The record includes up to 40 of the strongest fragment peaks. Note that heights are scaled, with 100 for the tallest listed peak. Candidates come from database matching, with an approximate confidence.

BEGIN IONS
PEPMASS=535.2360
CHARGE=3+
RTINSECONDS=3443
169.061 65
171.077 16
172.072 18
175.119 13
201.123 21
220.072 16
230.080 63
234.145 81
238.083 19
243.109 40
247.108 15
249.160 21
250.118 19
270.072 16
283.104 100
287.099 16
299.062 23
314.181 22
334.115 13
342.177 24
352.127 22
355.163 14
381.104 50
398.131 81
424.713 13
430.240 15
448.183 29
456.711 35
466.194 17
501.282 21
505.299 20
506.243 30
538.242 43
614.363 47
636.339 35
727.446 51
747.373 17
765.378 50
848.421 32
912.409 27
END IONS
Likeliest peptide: EGNDLYM[+15.9949]EMKE[+14.0157]SK - low / EGNDLYM[+15.9949]EMK[+14.0157]ESK - low
The doubt is over which residue is modified.
Observed mass: 1602.686 Da
Peak annotations under the best match:
ion	m/z
y2	234.145
y4	505.299
y5	636.339
y6	765.378
y7	912.409
y7^2+	456.711
y8^2+	538.242
y6-18	747.373
y7-64	848.421
y7-64^2+	424.713
y8-64^2+	506.243
b2-18	169.061
b3-18	283.104
b4-18	398.131
internal GN	172.072
internal GND	287.099

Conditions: Digestion of the proteins employed trypsin. MS/MS acquired on Q Exactive.